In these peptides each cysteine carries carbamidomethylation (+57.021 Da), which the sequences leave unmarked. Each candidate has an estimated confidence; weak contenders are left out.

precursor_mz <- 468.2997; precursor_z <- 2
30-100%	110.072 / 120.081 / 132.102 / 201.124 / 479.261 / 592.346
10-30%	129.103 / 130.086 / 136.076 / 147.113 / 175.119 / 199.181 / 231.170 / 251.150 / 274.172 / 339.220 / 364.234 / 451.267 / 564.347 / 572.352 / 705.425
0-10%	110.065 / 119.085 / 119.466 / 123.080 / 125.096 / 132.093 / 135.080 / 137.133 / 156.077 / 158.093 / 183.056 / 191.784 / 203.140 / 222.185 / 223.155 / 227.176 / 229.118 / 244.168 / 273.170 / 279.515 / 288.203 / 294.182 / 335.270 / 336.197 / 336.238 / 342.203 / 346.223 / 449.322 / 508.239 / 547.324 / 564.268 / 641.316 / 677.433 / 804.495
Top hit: DLLHLIVL [very high, 98%]
PTMs: none
Error: -0.3 ppm
Intensity explained: 66%
Observed mass: 934.585 Da
Peptide ends: one end was not made by the enzyme
Peak labels: H immonium 110.072, y1 132.102, internal LL-28 199.181, a2 201.124, internal LH-28 223.155, internal LL 227.176, b2 229.118, y2 231.170, internal LH 251.150, b3 342.203, internal LLH 364.234, a4 451.267, b4 479.261, a5 564.347, b5 592.346, a6 677.433, b6 705.425, b7 804.495

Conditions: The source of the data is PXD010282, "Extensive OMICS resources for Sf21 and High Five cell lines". The study covers Spodoptera frugiperda and Trichoplusia ni. Conditions of this sample: strain: Sf21; material: cells; extract: tryptic peptides, high pH reversed-phase prefractionated; method: MaxQuant Andromeda peak list, HCD FTMS. Digestion was done with trypsin. Processing: isotope clusters collapsed and converted to charge 1; other peaks left as measured.